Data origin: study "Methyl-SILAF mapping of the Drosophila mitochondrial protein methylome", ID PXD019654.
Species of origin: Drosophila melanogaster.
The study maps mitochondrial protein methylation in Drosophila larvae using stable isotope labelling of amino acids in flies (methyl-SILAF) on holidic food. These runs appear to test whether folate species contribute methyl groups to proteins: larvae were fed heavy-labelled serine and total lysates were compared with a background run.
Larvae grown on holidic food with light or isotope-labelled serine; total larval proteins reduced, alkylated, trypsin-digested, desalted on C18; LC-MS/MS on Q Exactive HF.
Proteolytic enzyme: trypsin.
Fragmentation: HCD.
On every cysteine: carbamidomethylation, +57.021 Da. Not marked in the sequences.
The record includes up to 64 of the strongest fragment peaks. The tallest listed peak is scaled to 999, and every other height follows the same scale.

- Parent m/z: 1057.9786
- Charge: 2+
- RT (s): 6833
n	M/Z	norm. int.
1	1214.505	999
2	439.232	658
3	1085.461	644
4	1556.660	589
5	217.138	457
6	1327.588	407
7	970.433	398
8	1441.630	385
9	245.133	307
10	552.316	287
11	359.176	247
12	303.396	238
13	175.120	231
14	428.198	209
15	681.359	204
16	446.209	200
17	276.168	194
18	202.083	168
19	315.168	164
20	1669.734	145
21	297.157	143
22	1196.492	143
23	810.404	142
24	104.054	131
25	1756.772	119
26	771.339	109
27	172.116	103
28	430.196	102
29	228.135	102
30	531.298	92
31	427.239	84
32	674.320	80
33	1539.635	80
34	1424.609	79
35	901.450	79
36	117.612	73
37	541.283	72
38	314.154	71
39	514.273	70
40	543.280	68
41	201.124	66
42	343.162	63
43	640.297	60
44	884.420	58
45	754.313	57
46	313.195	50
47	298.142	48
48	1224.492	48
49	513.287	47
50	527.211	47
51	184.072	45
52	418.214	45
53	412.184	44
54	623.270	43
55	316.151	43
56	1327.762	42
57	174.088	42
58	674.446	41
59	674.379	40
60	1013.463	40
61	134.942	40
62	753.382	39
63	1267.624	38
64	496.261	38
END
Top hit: MLNSLDNLEDCEEIYTR
Probability correct: 99%
Mods: only the fixed ones
Elemental formula: C87H139N23O34S2
Calculated monoisotopic mass: 2113.9296 Da
Error: +6.2 ppm
Bonds covered: 15 of 16
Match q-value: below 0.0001
From protein: Troponin C-akin-1 protein (Tina-1, Q9W0Y1)
Location: 84-100
Protein's organism: Drosophila melanogaster
Precursor neutral mass: 2113.943 Da
Stretches of unproven order: M1-L2
Fragment ions: {"104.054": "imm M", "174.088": "int(NS-CO)", "175.120": "y1", "184.072": "int(NS-H2O)", "201.124": "int(SL)", "202.083": "int(NS)", "217.138": "a2", "228.135": "int(LN)", "245.133": "b2", "276.168": "y2", "297.157": "int(LNS-H2O)", "298.142": "int(SLD-H2O)", "315.168": "int(LNS)", "316.151": "int(SLD)", "343.162": "int(LDN)", "359.176": "b3", "418.214": "a4", "428.198": "b4-H2O", "430.196": "int(NSLD)", "439.232": "y3", "446.209": "b4", "541.283": "b5-H2O", "552.316": "y4", "674.320": "b6", "681.359": "y5", "771.339": "b7-NH3", "810.404": "y6", "884.420": "b8-NH3", "901.450": "b8", "970.433": "y7", "1013.463": "b9-NH3", "1085.461": "y8", "1196.492": "y9-H2O", "1214.505": "y9", "1327.588": "y10", "1424.609": "y11-NH3", "1441.630": "y11", "1539.635": "y12-NH3", "1556.660": "y12", "1669.734": "y13", "1756.772": "y14"}